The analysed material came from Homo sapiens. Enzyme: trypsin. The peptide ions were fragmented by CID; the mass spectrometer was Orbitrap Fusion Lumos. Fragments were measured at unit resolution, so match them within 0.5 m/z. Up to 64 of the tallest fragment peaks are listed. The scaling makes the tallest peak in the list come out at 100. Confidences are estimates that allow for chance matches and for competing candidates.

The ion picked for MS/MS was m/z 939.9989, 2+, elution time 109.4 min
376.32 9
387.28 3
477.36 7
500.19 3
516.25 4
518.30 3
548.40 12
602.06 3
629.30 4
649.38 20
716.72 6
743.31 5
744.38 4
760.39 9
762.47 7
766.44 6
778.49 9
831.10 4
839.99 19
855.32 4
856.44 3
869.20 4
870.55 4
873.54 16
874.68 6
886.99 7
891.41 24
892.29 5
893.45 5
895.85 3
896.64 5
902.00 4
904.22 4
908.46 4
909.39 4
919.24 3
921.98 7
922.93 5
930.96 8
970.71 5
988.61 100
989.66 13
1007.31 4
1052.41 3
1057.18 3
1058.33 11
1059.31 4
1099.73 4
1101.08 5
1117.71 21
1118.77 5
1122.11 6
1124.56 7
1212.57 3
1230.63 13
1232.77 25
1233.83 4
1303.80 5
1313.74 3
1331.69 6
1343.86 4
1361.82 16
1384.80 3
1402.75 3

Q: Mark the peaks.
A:
- 376.32: y1
- 387.28: b4-H2O
- 477.36: y2
- 518.30: b5
- 548.40: y3
- 629.30: b6-H2O
- 649.38: y4
- 760.39: y5-H2O
- 762.47: b7
- 766.44: y12 2+
- 778.49: y5
- 839.99: y13 2+
- 873.54: y6-H2O
- 874.68: y6-H2O M+1
- 891.41: b8
- 892.29: b8 M+1
- 970.71: y7-H2O
- 988.61: y7
- 989.66: y7 M+1
- 1099.73: y8-H2O
- 1117.71: y8
- 1118.77: y8 M+1
- 1212.57: b11-H2O
- 1230.63: b11
- 1232.77: y9
- 1233.83: y9 M+1
- 1313.74: b12-H2O
- 1331.69: b12
- 1361.82: y10
- 1402.75: b13

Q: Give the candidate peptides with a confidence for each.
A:
1. LSFGLEDEPLETATK[TMT6plex] (confident)

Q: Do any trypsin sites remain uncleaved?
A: None.

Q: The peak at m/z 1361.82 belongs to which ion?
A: m/z 1361.82 corresponds to y10, i.e. the last 10 residues (EDEPLETATK), charge 1+.